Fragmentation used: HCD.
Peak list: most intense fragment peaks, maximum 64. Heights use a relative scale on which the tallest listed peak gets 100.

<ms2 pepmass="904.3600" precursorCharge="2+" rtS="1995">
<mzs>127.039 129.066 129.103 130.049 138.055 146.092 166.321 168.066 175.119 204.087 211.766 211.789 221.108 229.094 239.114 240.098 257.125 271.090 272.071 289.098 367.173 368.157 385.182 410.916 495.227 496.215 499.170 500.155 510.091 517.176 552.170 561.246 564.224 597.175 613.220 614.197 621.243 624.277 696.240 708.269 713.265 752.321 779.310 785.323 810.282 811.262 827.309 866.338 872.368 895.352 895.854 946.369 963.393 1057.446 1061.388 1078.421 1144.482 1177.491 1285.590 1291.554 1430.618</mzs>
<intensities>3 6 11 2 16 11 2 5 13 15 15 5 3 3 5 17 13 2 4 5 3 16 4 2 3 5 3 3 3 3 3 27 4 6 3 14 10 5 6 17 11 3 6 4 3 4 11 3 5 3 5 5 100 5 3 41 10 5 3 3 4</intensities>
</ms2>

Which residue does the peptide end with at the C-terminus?
Arginine, symbol R.

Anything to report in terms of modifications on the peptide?
Yes, this peptide has carbamidomethylation on C2 and carbamidomethylation on C14.

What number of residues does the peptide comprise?
Number of residues: 16.

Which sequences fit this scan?
QC(+57.02)NNNVDPSASGNC(+57.02)DR
Confidence: high, 99%

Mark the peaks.
175.119 = y1 | 564.224 = y4 | 621.243 = y5 | 708.269 = y6 | 779.310 = y7 | 866.338 = y8 | 963.393 = y9 | 1078.421 = y10 | 1177.491 = y11 | 1291.554 = y12 | 289.098 = b2 | 517.176 = b4 | 946.369 = y9-NH3 | 1061.388 = y10-NH3 | 271.090 = b2-H2O | 272.071 = b2-NH3 | 499.170 = b4-H2O | 500.155 = b4-NH3 | 613.220 = b5-H2O | 614.197 = b5-NH3 | 713.265 = b6-NH3 | 827.309 = b7-H2O | 895.352 = prec-H2O^2 | 895.854 = prec-NH3^2 | 229.094 = internal NN

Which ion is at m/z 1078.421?
m/z 1078.421 is labelled y10, which refers to the last 10 residues (DPSASGNCDR), charge 1+.

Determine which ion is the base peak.
The ion y9 accounts for m/z 963.393: the last 9 residues (PSASGNCDR), charge 1+.

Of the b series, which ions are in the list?
b2 and b4.